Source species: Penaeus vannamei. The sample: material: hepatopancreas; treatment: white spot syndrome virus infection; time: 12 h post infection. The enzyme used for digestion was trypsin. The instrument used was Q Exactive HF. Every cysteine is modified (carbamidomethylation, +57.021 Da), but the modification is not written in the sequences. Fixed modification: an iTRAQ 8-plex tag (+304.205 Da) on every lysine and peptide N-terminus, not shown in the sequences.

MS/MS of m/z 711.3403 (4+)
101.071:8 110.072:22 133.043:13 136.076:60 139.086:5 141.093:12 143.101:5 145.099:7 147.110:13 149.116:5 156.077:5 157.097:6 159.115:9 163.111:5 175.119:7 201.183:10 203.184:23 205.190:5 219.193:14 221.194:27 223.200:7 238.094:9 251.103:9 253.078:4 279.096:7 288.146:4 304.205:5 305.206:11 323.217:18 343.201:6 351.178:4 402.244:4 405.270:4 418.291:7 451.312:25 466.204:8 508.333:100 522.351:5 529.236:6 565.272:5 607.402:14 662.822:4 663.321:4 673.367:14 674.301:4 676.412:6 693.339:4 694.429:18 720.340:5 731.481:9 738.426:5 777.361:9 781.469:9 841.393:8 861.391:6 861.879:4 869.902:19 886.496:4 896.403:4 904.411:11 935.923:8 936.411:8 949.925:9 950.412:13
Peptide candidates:
  DYIHFTQDDNQGCYSSVGK - 99%
PTMs: only the fixed ones | Elemental formula: C109[13C]14H184N32[15N]2O41S | Cleavages seen: 11 of 18 | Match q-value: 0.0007 | Source protein: Metalloendopeptidase (C7M84_021846, A0A423S926) | Protein positions: 113-131 | Species: Penaeus vannamei | Measured neutral mass: 2841.332 Da | Order taken from the database: D1-D8
Peak annotations: [(101.071, "immonium Q"), (110.072, "immonium H"), (133.043, "immonium C(cam)"), (136.076, "immonium Y"), (157.097, "internal VG"), (251.103, "internal YS"), (304.205, "y(3)++"), (451.312, "y(1)"), (508.333, "y(2)"), (607.402, "y(3)"), (662.822, "b(8)++"), (663.321, "b(8)++ M+1"), (676.412, "y(4)-H2O"), (693.339, "y(10)-H2O++"), (694.429, "y(4)"), (720.340, "b(9)++"), (777.361, "b(10)++"), (781.469, "y(5)"), (841.393, "b(11)++"), (861.391, "b(12)-NH3++"), (869.902, "b(12)++"), (949.925, "b(13)++")]